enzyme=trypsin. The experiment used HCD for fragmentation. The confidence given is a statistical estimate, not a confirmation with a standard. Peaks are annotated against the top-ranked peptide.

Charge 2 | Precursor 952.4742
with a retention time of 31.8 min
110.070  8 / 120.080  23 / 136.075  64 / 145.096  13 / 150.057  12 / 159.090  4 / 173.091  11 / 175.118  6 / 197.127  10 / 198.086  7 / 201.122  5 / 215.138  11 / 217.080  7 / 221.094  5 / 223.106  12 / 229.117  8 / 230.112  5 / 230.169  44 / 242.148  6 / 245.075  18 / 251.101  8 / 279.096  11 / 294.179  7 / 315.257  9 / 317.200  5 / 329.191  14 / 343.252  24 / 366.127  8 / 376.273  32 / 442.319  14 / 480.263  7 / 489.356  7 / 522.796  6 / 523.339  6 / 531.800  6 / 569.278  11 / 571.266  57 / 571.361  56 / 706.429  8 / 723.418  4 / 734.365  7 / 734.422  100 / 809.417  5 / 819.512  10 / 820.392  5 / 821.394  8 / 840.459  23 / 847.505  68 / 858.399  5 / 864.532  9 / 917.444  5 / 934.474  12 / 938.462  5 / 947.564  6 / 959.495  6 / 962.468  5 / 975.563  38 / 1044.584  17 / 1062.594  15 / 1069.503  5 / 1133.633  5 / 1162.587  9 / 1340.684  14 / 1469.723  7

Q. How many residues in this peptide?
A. A total of 14 residues.

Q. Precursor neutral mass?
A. That works out to 1902.934 Da: (m/z − 1.00728) × 2.

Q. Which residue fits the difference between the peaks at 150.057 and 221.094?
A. Gap of 71.037 observed, consistent with residue mass 71.037 for alanine (A).

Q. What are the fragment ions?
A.
* 734.422 = b4
* 847.505 = b5
* 136.075 = Y immonium
* 571.361 = b3
* 230.169 = cleaved tag
* 975.563 = b6
* 343.252 = b1
* 245.075 = int(DE)
* 1044.584 = b7-H2O
* 1062.594 = b7
* 1340.684 = b9
* 442.319 = b2
* 145.096 = int(TA-CO)
* 150.057 = y1
* 223.106 = int(SY-CO)
* 279.096 = int(YD)
* 215.138 = int(IT)
* 173.091 = int(TA)
* 819.512 = a5
* 197.127 = int(IT-H2O)
* 315.257 = a1
* 229.117 = int(VE)
* 366.127 = int(SYD)
* 706.429 = a4
* 251.101 = int(SY)
* 1469.723 = b10
* 217.080 = int(DE-CO)
* 947.564 = a6
* 242.148 = int(LQ)
* 221.094 = y2
* 201.122 = int(VE-CO)

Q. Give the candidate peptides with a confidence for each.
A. [+229.1629]-IVEYLQSYDEITAM
P(correct): 99%

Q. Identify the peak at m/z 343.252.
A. The annotation at m/z 343.252 is b1, which stands for the first residue (I), charge 1+.